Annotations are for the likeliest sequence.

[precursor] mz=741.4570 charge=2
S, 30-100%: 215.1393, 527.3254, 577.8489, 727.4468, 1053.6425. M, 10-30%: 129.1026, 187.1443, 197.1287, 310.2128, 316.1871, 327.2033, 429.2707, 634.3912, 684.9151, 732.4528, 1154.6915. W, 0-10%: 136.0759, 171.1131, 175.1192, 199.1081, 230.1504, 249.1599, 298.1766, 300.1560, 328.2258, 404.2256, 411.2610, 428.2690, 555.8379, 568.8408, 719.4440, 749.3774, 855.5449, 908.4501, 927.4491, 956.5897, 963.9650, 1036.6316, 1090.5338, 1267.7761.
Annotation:
- y_1 +R, 175.1192
- y_3 +TQ, 404.2256
- y_6 +PLI, 727.4468
- y_7 +K, 855.5449
- y_8 +T, 956.5897
- y_9 +P, 1053.6425
- y_9++, 527.3254
- y_10 +T, 1154.6915
- y_10++, 577.8489
- y_11 +I, 1267.7761
- y_11++, 634.3912
- y_12++ +T, 684.9151
- b_2 +IT, 215.1393
- b_3 +I, 328.2258
- b_4 +T, 429.2707
- y_10-H2O++, 568.8408
- b_2-H2O, 197.1287
- b_3-H2O, 310.2128
- b_4-H2O, 411.2610
- a_2, 187.1443
- precursor-H2O++, 732.4528
- internal TP-CO, 171.1131
- internal TP, 199.1081
- internal TK, 230.1504
- internal TIT-H2O, 298.1766
- internal TPT, 300.1560
- internal TIT, 316.1871
- internal PTK, 327.2033
ID: ITITPTKPLITQR, 99%
Monoisotopic mass: 1480.8977 Da | Precursor error: +1.2 ppm | Matched intensity: 89% | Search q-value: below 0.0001 | From protein: NADP-dependent malic enzyme (GPY51_00960, A0A6L9JEY3) | Species: Photorhabdus laumondii | Measured neutral mass: 1480.899 Da | Order taken from the database: P8-I10, T11-Q12

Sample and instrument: Taxon: Photorhabdus laumondii. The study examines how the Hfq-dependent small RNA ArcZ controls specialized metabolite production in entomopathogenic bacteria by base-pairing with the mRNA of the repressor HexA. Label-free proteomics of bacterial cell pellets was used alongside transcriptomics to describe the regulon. The peptides come from proteins digested with trypsin. The data come from Q Exactive.